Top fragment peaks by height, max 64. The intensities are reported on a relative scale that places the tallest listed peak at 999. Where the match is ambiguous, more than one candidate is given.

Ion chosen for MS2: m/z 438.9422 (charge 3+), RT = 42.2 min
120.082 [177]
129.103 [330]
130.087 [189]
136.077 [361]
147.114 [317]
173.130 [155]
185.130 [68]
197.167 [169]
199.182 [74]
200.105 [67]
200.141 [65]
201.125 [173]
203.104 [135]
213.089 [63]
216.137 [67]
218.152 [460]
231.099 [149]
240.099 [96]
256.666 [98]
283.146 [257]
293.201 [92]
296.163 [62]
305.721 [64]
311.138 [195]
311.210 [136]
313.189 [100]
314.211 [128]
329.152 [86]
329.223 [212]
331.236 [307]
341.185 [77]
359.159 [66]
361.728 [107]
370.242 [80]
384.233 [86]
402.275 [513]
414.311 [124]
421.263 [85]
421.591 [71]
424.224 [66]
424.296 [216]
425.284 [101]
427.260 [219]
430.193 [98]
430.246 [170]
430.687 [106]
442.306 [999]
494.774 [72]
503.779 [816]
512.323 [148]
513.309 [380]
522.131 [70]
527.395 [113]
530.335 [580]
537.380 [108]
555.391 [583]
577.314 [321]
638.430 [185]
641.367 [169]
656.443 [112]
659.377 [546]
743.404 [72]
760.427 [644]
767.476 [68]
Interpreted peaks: {"129.103": "y1-H2O", "130.087": "y1-NH3", "147.114": "y1", "185.130": "internal-AL", "200.105": "internal-QA", "200.141": "y2-H2O", "201.125": "y2-NH3", "203.104": "internal-TE-CO", "213.089": "internal-TE-H2O", "216.137": "b2", "218.152": "y2", "231.099": "internal-TE", "311.210": "b3-H2O", "313.189": "internal-QAL", "314.211": "y3-NH3", "329.223": "b3", "331.236": "y3", "359.159": "internal-TEQ", "402.275": "y4", "414.311": "a4", "424.296": "b4-H2O", "425.284": "b4-NH3", "442.306": "b4", "513.309": "y5-NH3", "527.395": "a5", "530.335": "y5", "537.380": "b5-H2O", "555.391": "b5", "638.430": "b6-H2O", "641.367": "y6-H2O", "656.443": "b6", "659.377": "y6", "743.404": "y7-NH3", "760.427": "y7", "767.476": "b7-H2O"}
Hits: {"KSILLTEQALAK": "high"}
Modifications: none
Chemical formula: C59H107N15O18
Precursor mass error: +9.8 ppm
Matched intensity: 66%
Species: Homo sapiens
Order not fixed by the main ion series: K1-S2

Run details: The sample material stems from Homo sapiens. Precursor fragmentation: HCD.